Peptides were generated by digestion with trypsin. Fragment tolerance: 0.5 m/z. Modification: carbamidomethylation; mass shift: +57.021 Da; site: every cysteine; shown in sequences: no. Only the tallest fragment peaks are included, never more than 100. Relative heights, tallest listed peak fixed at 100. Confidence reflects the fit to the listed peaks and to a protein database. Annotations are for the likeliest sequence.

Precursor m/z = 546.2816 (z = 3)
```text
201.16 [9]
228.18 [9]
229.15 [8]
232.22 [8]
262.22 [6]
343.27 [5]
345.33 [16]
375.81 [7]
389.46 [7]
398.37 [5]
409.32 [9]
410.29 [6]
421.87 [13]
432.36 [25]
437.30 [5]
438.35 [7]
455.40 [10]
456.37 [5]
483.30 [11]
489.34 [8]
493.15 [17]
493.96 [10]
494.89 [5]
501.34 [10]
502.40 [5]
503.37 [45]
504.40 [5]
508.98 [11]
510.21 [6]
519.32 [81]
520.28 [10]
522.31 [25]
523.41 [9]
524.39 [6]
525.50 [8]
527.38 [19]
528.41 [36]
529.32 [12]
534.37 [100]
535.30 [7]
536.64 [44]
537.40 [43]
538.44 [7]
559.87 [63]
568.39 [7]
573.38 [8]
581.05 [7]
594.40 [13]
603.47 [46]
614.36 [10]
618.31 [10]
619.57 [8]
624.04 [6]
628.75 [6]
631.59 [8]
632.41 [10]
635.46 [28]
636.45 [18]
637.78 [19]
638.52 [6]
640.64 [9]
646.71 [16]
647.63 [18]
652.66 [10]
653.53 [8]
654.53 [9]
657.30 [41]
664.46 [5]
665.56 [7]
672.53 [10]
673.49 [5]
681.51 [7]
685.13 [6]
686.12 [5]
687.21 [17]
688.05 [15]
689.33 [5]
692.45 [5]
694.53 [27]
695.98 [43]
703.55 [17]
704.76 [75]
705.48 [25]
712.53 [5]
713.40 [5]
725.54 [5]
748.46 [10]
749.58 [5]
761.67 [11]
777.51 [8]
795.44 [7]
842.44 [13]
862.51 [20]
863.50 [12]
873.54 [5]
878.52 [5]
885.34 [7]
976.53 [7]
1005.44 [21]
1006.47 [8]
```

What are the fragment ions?
y5 = 519.32, y12²⁺ = 704.76, b9²⁺ = 559.87, b10²⁺ = 603.47, b8²⁺ = 503.37, b12-H2O²⁺ = 694.53, y4 = 432.36, b8 = 1005.44, b12²⁺ = 703.55, b11²⁺ = 646.71, y3 = 345.33, b7²⁺ = 421.87, b10-H2O²⁺ = 594.40, b7 = 842.44, y13²⁺ = 761.67, y5 M+1 = 520.28, y5-H2O = 501.34, y6 = 632.41, b5 = 614.36, a2 = 201.16, b8 M+1 = 1006.47, y2 = 232.22, y7 = 795.44, b3 = 343.27, y7²⁺ = 398.37

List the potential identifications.
DINDRVEYLSSLGR
Match probability: 0.99

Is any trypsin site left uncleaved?
Missed after R5; count 1.

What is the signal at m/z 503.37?
What appears at m/z 503.37 is b8²⁺, namely the first 8 residues (DINDRVEY), charge 2+.